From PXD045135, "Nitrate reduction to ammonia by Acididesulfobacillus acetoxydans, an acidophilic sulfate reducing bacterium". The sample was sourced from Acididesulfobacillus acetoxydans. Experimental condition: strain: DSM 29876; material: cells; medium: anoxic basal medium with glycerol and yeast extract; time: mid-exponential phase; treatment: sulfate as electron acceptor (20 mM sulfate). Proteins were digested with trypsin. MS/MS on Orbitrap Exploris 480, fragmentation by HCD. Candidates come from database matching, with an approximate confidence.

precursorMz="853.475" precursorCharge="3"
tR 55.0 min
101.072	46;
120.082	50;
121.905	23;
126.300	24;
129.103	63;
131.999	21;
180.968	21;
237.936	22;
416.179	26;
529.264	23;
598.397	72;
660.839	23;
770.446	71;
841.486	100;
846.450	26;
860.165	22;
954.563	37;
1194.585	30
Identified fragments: 598.397 y5; 770.446 y7; 841.486 y8; 954.563 y9; 416.179 b5; 529.264 b6; 846.450 b9; 129.103 y1-H2O; 101.072 immonium Q; 120.082 immonium F
Likeliest peptide: TADGAIFLGPLTTFAQIAGDPLLQK
Chance of being right: 90%
Close rivals: none in contention
PTMs: none
Elemental formula: C118H188N28O35
Calculated mass: 2557.3792 Da
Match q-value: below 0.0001
From protein: CO dehydrogenase flavoprotein C-terminal domain (DEACI_0300, A0A8S0W5B7)
Residues: 64-88
Organism: Acididesulfobacillus acetoxydans
Precursor neutral mass: 2557.403 Da